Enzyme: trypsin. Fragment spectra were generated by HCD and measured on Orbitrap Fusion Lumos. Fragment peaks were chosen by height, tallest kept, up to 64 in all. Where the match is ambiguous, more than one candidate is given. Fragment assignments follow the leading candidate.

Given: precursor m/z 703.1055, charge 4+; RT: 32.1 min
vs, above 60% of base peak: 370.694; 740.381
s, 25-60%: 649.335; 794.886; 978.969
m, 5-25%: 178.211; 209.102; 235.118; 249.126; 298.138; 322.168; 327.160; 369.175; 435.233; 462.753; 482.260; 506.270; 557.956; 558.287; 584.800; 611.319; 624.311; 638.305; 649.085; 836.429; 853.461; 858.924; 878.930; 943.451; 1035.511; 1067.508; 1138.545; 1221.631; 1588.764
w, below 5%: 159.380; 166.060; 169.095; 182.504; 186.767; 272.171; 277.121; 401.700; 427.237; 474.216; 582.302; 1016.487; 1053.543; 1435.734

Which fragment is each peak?
y2 +PR (272.171); y3 +Y (435.233); y4 +A (506.270); y5(2+) +H (322.168); y6 +P (740.381); y6(2+) (370.694); y7 +L (853.461); y7(2+) (427.237); y8(2+) +A (462.753); y9 +E (1053.543); y11 +PA (1221.631); y11(2+) (611.319); y13 +DV (1435.734); y15(2+) +HV (836.429); y15(3+) (557.956); y25(4+) (649.085); b5 (474.216); b11 (1067.508); b12 +A (1138.545); b13(2+) +H (638.305); b16 +VDV (1588.764); b16(2+) (794.886); b18(2+) +PA (878.930); b19(2+) +E (943.451); b20(2+) +A (978.969); b21(2+) +L (1035.511); int(PA) (169.095); int(HA) (209.102); int(PH) (235.118); int(PAE) (298.138); int(PAEA) (369.175); int(PAEAL) (482.260); y15(3+) iso1 (558.287); y25(4+) iso1 (649.335)

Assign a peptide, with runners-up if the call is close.
TDTGVHATGQVAHVDVPAEALPHAYPR (secure)